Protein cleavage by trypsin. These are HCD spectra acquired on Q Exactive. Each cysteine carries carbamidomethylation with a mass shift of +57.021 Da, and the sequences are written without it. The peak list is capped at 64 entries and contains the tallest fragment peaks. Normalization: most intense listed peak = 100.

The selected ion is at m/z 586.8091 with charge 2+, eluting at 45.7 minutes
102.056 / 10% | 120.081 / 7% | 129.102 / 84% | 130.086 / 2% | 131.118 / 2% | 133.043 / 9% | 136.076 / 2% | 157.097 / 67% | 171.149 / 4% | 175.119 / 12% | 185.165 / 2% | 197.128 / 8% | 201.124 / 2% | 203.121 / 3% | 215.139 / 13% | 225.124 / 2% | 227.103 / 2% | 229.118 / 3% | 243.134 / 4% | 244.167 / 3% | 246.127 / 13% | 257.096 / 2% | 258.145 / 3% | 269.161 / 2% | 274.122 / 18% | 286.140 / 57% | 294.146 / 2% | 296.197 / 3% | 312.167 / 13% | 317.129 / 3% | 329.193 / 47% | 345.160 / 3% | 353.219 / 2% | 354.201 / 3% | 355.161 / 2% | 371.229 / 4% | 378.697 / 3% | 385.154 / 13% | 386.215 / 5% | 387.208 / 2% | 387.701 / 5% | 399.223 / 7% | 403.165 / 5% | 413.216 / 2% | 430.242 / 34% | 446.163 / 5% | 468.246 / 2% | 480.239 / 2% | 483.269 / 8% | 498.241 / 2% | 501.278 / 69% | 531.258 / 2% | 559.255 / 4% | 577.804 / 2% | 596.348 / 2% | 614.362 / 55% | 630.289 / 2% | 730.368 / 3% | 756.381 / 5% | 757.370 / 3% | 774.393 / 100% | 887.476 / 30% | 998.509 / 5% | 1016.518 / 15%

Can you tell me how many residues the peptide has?
11 residues in total.

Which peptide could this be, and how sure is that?
GVEICIATPGR, probability 99%

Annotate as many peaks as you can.
774.393: y7, 129.102: a2, 501.278: y5, 157.097: b2, 286.140: b3, 614.362: y6, 329.193: y3, 430.242: y4, 887.476: y8, 274.122: internal-IC, 1016.518: y9, 385.154: internal-EIC-H2O, 312.167: y3-NH3, 215.139: internal-EI-CO, 246.127: internal-IC-CO, 175.119: y1, 102.056: imm. E, 133.043: imm. C(cam), 483.269: y5-H2O, 399.223: b4, 387.701: y7++, 403.165: internal-EIC, 756.381: y7-H2O, 243.134: internal-EI, 371.229: a4, 559.255: b5, 757.370: y7-NH3, 345.160: internal-CIA, 229.118: internal-VE, 378.697: y7-H2O++, 258.145: a3, 387.208: internal-ICI, 201.124: internal-VE-CO, 596.348: y6-H2O, 225.124: internal-EI-H2O, 531.258: a5, 413.216: y4-NH3, 577.804: precursor-H2O++

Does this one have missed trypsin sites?
There are none.